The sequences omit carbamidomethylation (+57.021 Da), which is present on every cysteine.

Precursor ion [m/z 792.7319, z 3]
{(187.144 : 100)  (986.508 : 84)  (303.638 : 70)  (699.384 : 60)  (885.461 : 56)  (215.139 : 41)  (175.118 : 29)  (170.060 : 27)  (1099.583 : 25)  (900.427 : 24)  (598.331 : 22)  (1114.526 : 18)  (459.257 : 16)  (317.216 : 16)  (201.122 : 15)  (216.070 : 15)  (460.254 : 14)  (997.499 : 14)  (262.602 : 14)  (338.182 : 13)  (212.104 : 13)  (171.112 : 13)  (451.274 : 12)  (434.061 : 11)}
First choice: TIENKQDAVDYLTWTFLYR (99%)
Cleavages seen: 11 of 18
Taxon: Homo sapiens
Marked peaks: y1 175.118, y2 338.182, y3 451.274, y4 598.331, y5 699.384, y6 885.461, y7 986.508, y8 1099.583, b2 215.139, b8 900.427, b10 1114.526, a2 187.144, AV internal 171.112

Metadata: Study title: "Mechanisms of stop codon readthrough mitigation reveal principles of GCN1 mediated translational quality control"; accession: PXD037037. The study's record names Caenorhabditis elegans and Homo sapiens. Protein cleavage by trypsin. Spectra from Q Exactive HF, fragmentation method HCD.